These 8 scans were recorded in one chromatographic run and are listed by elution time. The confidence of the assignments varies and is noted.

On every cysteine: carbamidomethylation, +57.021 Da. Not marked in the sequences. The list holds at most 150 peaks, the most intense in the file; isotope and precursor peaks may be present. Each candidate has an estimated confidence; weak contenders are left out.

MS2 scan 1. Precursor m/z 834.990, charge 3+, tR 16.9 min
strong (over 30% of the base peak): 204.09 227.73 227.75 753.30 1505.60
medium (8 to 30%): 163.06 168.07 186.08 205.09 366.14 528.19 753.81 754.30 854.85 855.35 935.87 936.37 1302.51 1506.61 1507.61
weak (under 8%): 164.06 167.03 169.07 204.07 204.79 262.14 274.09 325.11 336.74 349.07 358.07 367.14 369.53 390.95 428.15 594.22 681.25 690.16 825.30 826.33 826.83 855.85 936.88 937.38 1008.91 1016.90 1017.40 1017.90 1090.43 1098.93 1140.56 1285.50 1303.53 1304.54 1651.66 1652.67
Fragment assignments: 262.14 -> y2 | 594.22 -> y5 | 681.25 -> y6 | 825.30 -> y8 | 168.07 -> ox HexNAc-2H2O | 186.08 -> ox HexNAc-H2O | 204.09 -> ox HexNAc | 366.14 -> ox HexHexNAc | 528.19 -> ox Hex2HexNAc | 753.30 -> Y1 2+ | 826.33 -> Y1+Fuc 2+ | 854.85 -> Y2 2+ | 935.87 -> Y3 2+ | 1016.90 -> Y4 2+ | 1302.51 -> Y0 | 1505.60 -> Y1 | 1651.66 -> Y1+Fuc | 169.07 -> ox HexNAc-2H2O iso1 | 205.09 -> ox HexNAc iso1 | 367.14 -> ox HexHexNAc iso1 | 753.81 -> Y1 2+ iso1 | 754.30 -> Y1 2+ iso2 | 826.83 -> Y1+Fuc 2+ iso1 | 855.35 -> Y2 2+ iso1 | 855.85 -> Y2 2+ iso2 | 936.37 -> Y3 2+ iso1 | 936.88 -> Y3 2+ iso2 | 937.38 -> Y3 2+ iso3 | 1017.40 -> Y4 2+ iso1 | 1017.90 -> Y4 2+ iso2 | 1506.61 -> Y1 iso1 | 1507.61 -> Y1 iso2 | 1652.67 -> Y1+Fuc iso1
Proposed sequence: VTYN(+1200.43)GSSCGDDK
Posterior probability: 90%

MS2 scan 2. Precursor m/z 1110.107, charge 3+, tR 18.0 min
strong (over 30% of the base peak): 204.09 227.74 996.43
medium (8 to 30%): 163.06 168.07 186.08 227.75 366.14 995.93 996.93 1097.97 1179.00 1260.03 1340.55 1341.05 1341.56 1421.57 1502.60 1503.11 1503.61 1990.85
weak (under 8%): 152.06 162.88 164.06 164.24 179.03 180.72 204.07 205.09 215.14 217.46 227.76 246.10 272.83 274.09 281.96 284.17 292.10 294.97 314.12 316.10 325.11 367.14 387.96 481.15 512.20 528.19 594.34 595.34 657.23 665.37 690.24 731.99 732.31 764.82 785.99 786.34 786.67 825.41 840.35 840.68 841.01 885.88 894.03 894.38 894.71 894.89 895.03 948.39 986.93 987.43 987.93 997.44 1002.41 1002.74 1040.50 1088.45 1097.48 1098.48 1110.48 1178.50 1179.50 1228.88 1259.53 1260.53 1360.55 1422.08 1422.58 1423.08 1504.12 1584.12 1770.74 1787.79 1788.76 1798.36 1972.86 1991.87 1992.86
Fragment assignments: 284.17 -> y2 | 594.34 -> y5 | 665.37 -> y6 | 825.41 -> y7 | 1040.50 -> y9 | 764.82 -> y14-NH3 2+ | 215.14 -> a2 | 168.07 -> ox HexNAc-2H2O | 186.08 -> ox HexNAc-H2O | 204.09 -> ox HexNAc | 366.14 -> ox HexHexNAc | 528.19 -> ox Hex2HexNAc | 731.99 -> Y2 3+ | 785.99 -> Y3 3+ | 894.03 -> Y5 3+ | 995.93 -> Y1 2+ | 1097.48 -> Y2 2+ | 1178.50 -> Y3 2+ | 1259.53 -> Y4 2+ | 1340.55 -> Y5 2+ | 1787.79 -> Y0 | 1990.85 -> Y1 | 205.09 -> ox HexNAc iso1 | 367.14 -> ox HexHexNAc iso1 | 595.34 -> y5 iso1 | 786.34 -> Y3 3+ iso1 | 786.67 -> Y3 3+ iso2 | 996.43 -> Y1 2+ iso1 | 996.93 -> Y1 2+ iso2 | 997.44 -> Y1 2+ iso3 | 1097.97 -> Y2 2+ iso1 | 1098.48 -> Y2 2+ iso2 | 1179.00 -> Y3 2+ iso1 | 1179.50 -> Y3 2+ iso2 | 1260.03 -> Y4 2+ iso1 | 1260.53 -> Y4 2+ iso2 | 1341.05 -> Y5 2+ iso1 | 1341.56 -> Y5 2+ iso2 | 1991.87 -> Y1 iso1 | 1992.86 -> Y1 iso2
Proposed sequence: EICSGNSSQCAPNVHK, glycosylated (about 1541 Da of glycan, composition uncertain)
Posterior probability: 90%

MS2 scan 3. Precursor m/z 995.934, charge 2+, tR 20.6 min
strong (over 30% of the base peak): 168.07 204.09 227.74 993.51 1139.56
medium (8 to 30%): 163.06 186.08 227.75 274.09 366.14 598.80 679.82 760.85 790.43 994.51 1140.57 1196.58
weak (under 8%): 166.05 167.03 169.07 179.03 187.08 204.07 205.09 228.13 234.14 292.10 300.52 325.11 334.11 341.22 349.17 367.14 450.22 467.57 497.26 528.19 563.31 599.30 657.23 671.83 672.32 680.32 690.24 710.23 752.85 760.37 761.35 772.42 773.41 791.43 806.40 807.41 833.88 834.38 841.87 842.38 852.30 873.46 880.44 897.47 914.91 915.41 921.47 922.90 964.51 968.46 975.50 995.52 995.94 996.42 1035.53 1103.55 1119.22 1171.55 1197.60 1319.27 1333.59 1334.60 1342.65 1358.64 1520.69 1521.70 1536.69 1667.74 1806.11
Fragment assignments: 234.14 -> y2 | 349.17 -> y3 | 450.22 -> y4 | 563.31 -> y5 | 228.13 -> b2 | 341.22 -> b3 | 168.07 -> ox HexNAc-2H2O | 186.08 -> ox HexNAc-H2O | 204.09 -> ox HexNAc | 366.14 -> ox HexHexNAc | 497.26 -> Y1 2+ | 528.19 -> ox Hex2HexNAc | 598.80 -> Y2 2+ | 671.83 -> Y2+Fuc 2+ | 679.82 -> Y3 2+ | 760.85 -> Y4 2+ | 790.43 -> Y0 | 841.87 -> Y5 2+ | 993.51 -> Y1 | 1139.56 -> Y1+Fuc | 1196.58 -> Y2 | 1342.65 -> Y2+Fuc | 1358.64 -> Y3 | 1520.69 -> Y4 | 995.94 -> prec 2+ | 169.07 -> ox HexNAc-2H2O iso1 | 187.08 -> ox HexNAc-H2O iso1 | 205.09 -> ox HexNAc iso1 | 367.14 -> ox HexHexNAc iso1 | 599.30 -> Y2 2+ iso1 | 672.32 -> Y2+Fuc 2+ iso1 | 680.32 -> Y3 2+ iso1 | 761.35 -> Y4 2+ iso1 | 791.43 -> Y0 iso1 | 994.51 -> Y1 iso1 | 995.52 -> Y1 iso2 | 1140.57 -> Y1+Fuc iso1 | 1521.70 -> Y4 iso1
Proposed sequence: LNLTDSK with an N-glycan of about 1200 Da, composition not settled
Posterior probability: 90%

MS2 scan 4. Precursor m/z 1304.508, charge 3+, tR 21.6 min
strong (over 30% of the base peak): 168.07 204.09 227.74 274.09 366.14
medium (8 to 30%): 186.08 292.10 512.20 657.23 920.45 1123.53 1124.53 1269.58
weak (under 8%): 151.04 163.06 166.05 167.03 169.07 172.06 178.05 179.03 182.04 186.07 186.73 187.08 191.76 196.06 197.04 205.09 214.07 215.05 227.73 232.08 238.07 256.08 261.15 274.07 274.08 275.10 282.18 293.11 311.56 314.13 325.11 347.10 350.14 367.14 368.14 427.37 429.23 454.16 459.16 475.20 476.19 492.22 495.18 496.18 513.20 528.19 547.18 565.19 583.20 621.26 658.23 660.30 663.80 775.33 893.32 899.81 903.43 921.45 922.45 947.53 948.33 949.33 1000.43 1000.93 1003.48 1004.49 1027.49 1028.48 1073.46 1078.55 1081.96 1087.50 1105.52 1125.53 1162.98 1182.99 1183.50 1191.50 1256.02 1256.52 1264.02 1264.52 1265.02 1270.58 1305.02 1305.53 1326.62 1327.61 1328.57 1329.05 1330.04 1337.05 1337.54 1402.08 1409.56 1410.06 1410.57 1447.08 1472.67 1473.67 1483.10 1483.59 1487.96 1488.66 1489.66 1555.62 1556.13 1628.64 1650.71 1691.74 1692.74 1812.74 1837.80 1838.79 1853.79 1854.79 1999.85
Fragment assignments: nothing assigned
Proposed sequence: unidentified

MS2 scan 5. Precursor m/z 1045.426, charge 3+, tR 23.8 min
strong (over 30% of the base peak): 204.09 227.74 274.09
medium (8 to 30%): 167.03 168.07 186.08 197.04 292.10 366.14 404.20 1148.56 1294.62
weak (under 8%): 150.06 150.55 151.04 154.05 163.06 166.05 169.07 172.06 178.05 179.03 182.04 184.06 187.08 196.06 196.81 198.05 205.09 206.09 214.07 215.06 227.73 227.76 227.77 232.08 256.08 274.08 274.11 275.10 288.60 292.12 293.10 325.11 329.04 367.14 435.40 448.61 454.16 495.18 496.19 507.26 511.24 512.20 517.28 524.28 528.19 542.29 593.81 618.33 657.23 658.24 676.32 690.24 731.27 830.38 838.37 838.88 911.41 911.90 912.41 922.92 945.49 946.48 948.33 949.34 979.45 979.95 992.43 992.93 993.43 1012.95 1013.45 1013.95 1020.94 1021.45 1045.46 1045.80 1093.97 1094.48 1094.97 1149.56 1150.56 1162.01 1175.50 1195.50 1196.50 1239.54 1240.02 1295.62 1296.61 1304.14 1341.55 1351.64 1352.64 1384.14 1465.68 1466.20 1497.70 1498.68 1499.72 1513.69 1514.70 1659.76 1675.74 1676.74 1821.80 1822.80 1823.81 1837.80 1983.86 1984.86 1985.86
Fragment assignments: 404.20 -> y3 | 517.28 -> y4 | 618.33 -> y5 | 542.29 -> b6 | 524.28 -> b6-H2O | 168.07 -> ox HexNAc-2H2O | 186.08 -> ox HexNAc-H2O | 204.09 -> ox HexNAc | 274.09 -> ox NeuAc-H2O | 292.10 -> ox NeuAc | 366.14 -> ox HexHexNAc | 512.20 -> ox HexHexNAcFuc | 528.19 -> ox Hex2HexNAc | 657.23 -> ox HexHexNAcNeuAc | 676.32 -> Y2 2+ | 838.37 -> Y4 2+ | 945.49 -> Y0 | 1148.56 -> Y1 | 1294.62 -> Y1+Fuc | 1351.64 -> Y2 | 1497.70 -> Y2+Fuc | 1513.69 -> Y3 | 1675.74 -> Y4 | 1837.80 -> Y5 | 169.07 -> ox HexNAc-2H2O iso1 | 187.08 -> ox HexNAc-H2O iso1 | 205.09 -> ox HexNAc iso1 | 206.09 -> ox HexNAc iso2 | 275.10 -> ox NeuAc-H2O iso1 | 293.10 -> ox NeuAc iso1 | 367.14 -> ox HexHexNAc iso1 | 658.24 -> ox HexHexNAcNeuAc iso1 | 838.88 -> Y4 2+ iso1 | 946.48 -> Y0 iso1 | 1149.56 -> Y1 iso1 | 1150.56 -> Y1 iso2 | 1295.62 -> Y1+Fuc iso1 | 1296.61 -> Y1+Fuc iso2 | 1352.64 -> Y2 iso1 | 1514.70 -> Y3 iso1 | 1676.74 -> Y4 iso1
Proposed sequence: GGN(+2188.78)VTLPCK
Posterior probability: 90%

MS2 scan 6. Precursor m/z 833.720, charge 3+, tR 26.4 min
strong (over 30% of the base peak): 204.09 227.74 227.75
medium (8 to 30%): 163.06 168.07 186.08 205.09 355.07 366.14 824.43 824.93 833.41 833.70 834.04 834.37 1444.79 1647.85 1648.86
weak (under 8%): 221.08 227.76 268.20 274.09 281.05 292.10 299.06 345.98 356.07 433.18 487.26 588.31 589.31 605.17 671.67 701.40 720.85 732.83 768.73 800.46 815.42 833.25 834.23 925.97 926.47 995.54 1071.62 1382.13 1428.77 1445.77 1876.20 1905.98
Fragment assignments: 487.26 -> y4 | 588.31 -> y5 | 701.40 -> y6 | 800.46 -> y7 | 1071.62 -> y10 | 168.07 -> ox HexNAc-2H2O | 186.08 -> ox HexNAc-H2O | 204.09 -> ox HexNAc | 366.14 -> ox HexHexNAc | 671.67 -> Y3 3+ | 824.43 -> Y1 2+ | 925.97 -> Y2 2+ | 1647.85 -> Y1 | 205.09 -> ox HexNAc iso1 | 824.93 -> Y1 2+ iso1 | 926.47 -> Y2 2+ iso1 | 1648.86 -> Y1 iso1
Proposed sequence: ANSTGTLVITNPTR, glycosylated (about 1054 Da of glycan, composition uncertain)
Posterior probability: 90%

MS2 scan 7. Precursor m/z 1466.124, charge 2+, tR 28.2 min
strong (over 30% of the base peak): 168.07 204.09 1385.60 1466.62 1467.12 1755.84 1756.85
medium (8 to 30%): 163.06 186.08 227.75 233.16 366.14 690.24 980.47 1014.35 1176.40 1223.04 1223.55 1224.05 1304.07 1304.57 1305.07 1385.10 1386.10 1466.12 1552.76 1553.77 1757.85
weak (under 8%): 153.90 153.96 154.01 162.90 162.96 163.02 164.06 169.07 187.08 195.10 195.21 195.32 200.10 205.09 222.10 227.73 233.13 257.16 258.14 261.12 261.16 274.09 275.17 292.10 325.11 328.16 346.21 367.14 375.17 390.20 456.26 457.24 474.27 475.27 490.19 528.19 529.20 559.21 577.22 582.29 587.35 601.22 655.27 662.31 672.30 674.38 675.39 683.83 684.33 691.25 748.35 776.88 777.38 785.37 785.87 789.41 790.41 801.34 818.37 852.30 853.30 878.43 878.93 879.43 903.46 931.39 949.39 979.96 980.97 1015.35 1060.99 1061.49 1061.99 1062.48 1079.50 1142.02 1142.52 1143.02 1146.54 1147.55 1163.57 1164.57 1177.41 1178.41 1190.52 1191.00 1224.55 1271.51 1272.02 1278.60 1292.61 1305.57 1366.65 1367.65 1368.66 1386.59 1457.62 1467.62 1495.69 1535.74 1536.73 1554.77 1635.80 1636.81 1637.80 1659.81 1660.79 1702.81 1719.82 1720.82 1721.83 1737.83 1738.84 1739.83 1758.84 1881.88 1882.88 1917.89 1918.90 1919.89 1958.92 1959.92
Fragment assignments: 275.17 -> y2 | 346.21 -> y3 | 474.27 -> y4 | 587.35 -> y5 | 674.38 -> y6 | 789.41 -> y7 | 903.46 -> y8 | 1163.57 -> y10 | 582.29 -> y10 2+ | 1292.61 -> y11 | 261.16 -> b2 | 390.20 -> b3 | 1079.50 -> b9 | 1278.60 -> b11 | 257.16 -> y2-H2O | 258.14 -> y2-NH3 | 456.26 -> y4-H2O | 457.24 -> y4-NH3 | 1146.54 -> y10-NH3 | 949.39 -> b8-NH3 | 233.16 -> a2 | 168.07 -> ox HexNAc-2H2O | 186.08 -> ox HexNAc-H2O | 204.09 -> ox HexNAc | 366.14 -> ox HexHexNAc | 528.19 -> ox Hex2HexNAc | 776.88 -> Y0 2+ | 878.43 -> Y1 2+ | 979.96 -> Y2 2+ | 1060.99 -> Y3 2+ | 1142.02 -> Y4 2+ | 1223.04 -> Y5 2+ | 1552.76 -> Y0 | 1755.84 -> Y1 | 1958.92 -> Y2 | 1466.12 -> prec 2+ | 200.10 -> int. QA | 233.13 -> int. PY-CO | 261.12 -> int. PY | 328.16 -> int. QAQ | 375.17 -> int. PYN | 490.19 -> int. PYND | 577.22 -> int. PYNDS | 169.07 -> ox HexNAc-2H2O iso1 | 187.08 -> ox HexNAc-H2O iso1 | 205.09 -> ox HexNAc iso1 | 367.14 -> ox HexHexNAc iso1 | 475.27 -> y4 iso1 | 529.20 -> ox Hex2HexNAc iso1 | 675.39 -> y6 iso1 | 777.38 -> Y0 2+ iso1 | 790.41 -> y7 iso1 | 878.93 -> Y1 2+ iso1 | 879.43 -> Y1 2+ iso2 | 980.47 -> Y2 2+ iso1 | 980.97 -> Y2 2+ iso2 | 1061.49 -> Y3 2+ iso1 | 1061.99 -> Y3 2+ iso2 | 1062.48 -> Y3 2+ iso3 | 1142.52 -> Y4 2+ iso1 | 1143.02 -> Y4 2+ iso2 | 1147.55 -> y10-NH3 iso1 | 1164.57 -> y10 iso1 | 1223.55 -> Y5 2+ iso1 | 1224.05 -> Y5 2+ iso2 | 1224.55 -> Y5 2+ iso3 | 1466.62 -> prec 2+ iso1 | 1467.12 -> prec 2+ iso2 | 1467.62 -> prec 2+ iso3 | 1553.77 -> Y0 iso1 | 1554.77 -> Y0 iso2 | 1756.85 -> Y1 iso1 | 1757.85 -> Y1 iso2 | 1758.84 -> Y1 iso3 | 1959.92 -> Y2 iso1
Proposed sequence: FLEPYNDSIQAQK carrying about 1378 Da of N-glycan of unsettled composition
Posterior probability: 90%

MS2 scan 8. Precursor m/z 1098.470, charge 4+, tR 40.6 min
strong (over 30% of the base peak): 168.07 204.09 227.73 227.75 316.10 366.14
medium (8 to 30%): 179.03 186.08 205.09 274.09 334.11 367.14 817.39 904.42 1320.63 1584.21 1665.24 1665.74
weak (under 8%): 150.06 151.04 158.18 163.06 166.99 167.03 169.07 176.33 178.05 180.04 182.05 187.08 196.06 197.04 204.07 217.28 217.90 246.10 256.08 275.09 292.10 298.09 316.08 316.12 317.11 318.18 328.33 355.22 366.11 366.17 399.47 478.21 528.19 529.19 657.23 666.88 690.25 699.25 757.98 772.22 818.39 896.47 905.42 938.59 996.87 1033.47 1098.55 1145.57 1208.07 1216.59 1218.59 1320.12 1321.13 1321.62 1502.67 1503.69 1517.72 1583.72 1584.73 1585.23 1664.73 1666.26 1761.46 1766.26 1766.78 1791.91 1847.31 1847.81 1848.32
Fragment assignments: 318.18 -> y3 | 478.21 -> y4 | 817.39 -> y7 | 904.42 -> y8 | 1145.57 -> y10 | 1216.59 -> y11 | 1517.72 -> y14 | 168.07 -> ox HexNAc-2H2O | 186.08 -> ox HexNAc-H2O | 204.09 -> ox HexNAc | 274.09 -> ox NeuAc-H2O | 292.10 -> ox NeuAc | 366.14 -> ox HexHexNAc | 528.19 -> ox Hex2HexNAc | 657.23 -> ox HexHexNAcNeuAc | 1218.59 -> Y0 2+ | 1320.12 -> Y1 2+ | 1583.72 -> Y4 2+ | 1664.73 -> Y5 2+ | 169.07 -> ox HexNAc-2H2O iso1 | 187.08 -> ox HexNAc-H2O iso1 | 205.09 -> ox HexNAc iso1 | 275.09 -> ox NeuAc-H2O iso1 | 367.14 -> ox HexHexNAc iso1 | 529.19 -> ox Hex2HexNAc iso1 | 818.39 -> y7 iso1 | 905.42 -> y8 iso1 | 1320.63 -> Y1 2+ iso1 | 1321.13 -> Y1 2+ iso2 | 1321.62 -> Y1 2+ iso3 | 1584.21 -> Y4 2+ iso1 | 1584.73 -> Y4 2+ iso2 | 1585.23 -> Y4 2+ iso3 | 1665.24 -> Y5 2+ iso1 | 1665.74 -> Y5 2+ iso2
Proposed sequence: SLGEVN(+1954.70)FTATAEALQSPELCGNK
Posterior probability: 90%

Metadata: Cleavage enzyme: trypsin. The peptide ions were fragmented by HCD.